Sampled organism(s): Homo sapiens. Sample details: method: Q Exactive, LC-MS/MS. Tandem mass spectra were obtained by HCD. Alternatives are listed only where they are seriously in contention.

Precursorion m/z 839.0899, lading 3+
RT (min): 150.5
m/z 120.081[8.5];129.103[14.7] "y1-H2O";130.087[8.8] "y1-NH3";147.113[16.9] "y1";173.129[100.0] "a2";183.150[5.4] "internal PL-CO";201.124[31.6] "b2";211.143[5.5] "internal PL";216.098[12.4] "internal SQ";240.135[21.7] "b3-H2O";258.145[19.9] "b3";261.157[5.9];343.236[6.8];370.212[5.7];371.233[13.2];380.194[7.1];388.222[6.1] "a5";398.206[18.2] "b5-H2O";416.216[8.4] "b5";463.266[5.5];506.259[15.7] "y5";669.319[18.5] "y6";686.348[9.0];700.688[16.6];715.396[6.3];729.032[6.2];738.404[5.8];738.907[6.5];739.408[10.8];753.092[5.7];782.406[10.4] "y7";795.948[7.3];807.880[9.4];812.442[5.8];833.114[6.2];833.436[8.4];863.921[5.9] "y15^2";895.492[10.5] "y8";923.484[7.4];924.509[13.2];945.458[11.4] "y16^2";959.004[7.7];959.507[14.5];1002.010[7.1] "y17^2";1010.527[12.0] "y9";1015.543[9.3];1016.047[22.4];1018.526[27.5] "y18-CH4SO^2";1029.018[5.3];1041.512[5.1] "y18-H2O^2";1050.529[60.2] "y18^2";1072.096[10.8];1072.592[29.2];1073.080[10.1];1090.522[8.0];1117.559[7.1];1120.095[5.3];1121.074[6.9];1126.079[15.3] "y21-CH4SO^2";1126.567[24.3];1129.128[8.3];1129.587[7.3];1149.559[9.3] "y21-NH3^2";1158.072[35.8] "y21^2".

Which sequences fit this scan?
1. SLGGTPLYM(ox)DRQGIDILYSGSQK: very strong, 99%

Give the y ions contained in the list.
y1, y5, y6, y7, y8, y9, y15, y16, y17, y18 and y21.

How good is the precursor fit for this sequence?
Computed m/z 839.0881, giving +2.2 ppm error.

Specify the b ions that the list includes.
b2, b3 and b5.

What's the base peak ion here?
m/z 173.129 is labelled a2, which refers to the first 2 residues (SL), charge 1+, minus CO.